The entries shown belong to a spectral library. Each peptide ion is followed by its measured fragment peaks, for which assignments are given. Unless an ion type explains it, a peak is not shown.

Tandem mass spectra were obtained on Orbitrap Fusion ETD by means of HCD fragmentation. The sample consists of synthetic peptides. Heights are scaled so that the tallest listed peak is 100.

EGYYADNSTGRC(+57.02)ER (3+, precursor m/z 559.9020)
'102.055': 3.6 <a1>
'136.076': 62.6 <Imm-Y>
'169.061': 4.6 <b2-H2O>
'175.119': 10.3 <y1>
'187.072': 7.0 <b2>
'301.114': 5.7 <ADN internal>
'332.124': 3.8 <b3-H2O>
'433.199': 3.9 <y7^2>
'490.223': 32.4 <y8^2>
'495.187': 3.4 <b4-H2O>
'539.226': 3.9 <y9-NH3^2>
'547.735': 49.2 <y9^2>
'574.744': 6.2 <y10-NH3^2>
'583.254': 100.0 <y10^2>
'656.274': 3.4 <y11-NH3^2>
'664.786': 58.5 <y11^2>
'746.315': 10.1 <y12^2>
'774.827': 6.5 <y13^2>
'775.327': 6.9 <y13^2 13C>
P(correct): 99%

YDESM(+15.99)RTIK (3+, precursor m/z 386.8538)
'102.055': 2.2 <Imm-E>
'129.102': 12.3 <y1-H2O>
'130.086': 10.4 <y1-NH3>
'136.076': 100.0 <Imm-Y>
'147.113': 15.6 <y1>
'199.071': 3.0 <ES-H2O internal>
'217.082': 13.3 <ES internal>
'245.076': 8.3 <DE internal>
'251.102': 6.4 <a2>
'279.098': 3.2 <b2>
'344.211': 7.0 <y6-CH4SO^2>
'376.210': 5.2 <y6^2>
'408.732': 8.7 <y7-CH4SO^2>
'431.726': 8.0 <y7-H2O^2>
'440.730': 7.0 <y7^2>
'466.246': 20.1 <y8-CH4SO^2>
'489.240': 2.5 <y8-H2O^2>
'498.245': 20.7 <y8^2>
'517.347': 1.9 <y4>
'600.382': 3.3 <y5-CH4SO>
'687.415': 12.2 <y6-CH4SO>
'751.411': 4.9 <y6>
P(correct): 99%